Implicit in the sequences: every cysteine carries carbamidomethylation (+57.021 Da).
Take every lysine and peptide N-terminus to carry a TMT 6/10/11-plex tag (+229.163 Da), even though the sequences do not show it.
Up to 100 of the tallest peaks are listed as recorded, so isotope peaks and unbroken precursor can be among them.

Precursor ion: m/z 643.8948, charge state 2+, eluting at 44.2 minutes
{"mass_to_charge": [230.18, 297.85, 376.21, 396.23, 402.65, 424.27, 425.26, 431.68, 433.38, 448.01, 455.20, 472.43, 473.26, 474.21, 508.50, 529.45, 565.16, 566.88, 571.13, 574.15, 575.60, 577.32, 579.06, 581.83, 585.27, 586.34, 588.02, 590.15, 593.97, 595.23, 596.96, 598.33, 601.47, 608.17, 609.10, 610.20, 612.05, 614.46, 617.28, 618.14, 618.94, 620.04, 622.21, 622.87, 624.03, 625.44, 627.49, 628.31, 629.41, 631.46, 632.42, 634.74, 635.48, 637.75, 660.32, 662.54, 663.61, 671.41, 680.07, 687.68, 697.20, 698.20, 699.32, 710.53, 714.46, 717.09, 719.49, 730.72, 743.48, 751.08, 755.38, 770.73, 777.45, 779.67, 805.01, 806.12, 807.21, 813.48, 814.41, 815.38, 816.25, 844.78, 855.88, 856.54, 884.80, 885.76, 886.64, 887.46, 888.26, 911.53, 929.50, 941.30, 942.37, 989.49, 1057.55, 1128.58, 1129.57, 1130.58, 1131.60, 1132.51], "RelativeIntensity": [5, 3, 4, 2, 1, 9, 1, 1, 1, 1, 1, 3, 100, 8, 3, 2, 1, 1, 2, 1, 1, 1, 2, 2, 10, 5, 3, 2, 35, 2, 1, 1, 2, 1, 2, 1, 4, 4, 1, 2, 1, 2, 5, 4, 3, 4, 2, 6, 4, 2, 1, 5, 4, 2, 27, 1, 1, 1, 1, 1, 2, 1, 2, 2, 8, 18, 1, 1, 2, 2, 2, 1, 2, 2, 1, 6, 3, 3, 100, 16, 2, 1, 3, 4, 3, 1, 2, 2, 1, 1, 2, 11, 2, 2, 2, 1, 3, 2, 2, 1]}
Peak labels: 376.21 is y_1; 473.26 is y_2; 586.34 is y_3; 571.13 is b_3-17; 814.41 is y_5 or b_5; 474.21 is y_2+i
Interpretation: DQDILPK 65%
Observed mass: 1285.775 Da

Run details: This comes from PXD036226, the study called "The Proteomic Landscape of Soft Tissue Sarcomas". Taxon: Homo sapiens. Sample conditions: material: formalin-fixed paraffin-embedded tumour tissue; clinical group: soft tissue sarcoma; mixed: 10 sarcoma patient samples plus pooled reference; fraction: high-pH fraction 05. The digesting enzyme was trypsin. Run on Orbitrap Fusion Lumos, fragmented with CID. Fragment m/z values are accurate only to about 0.5.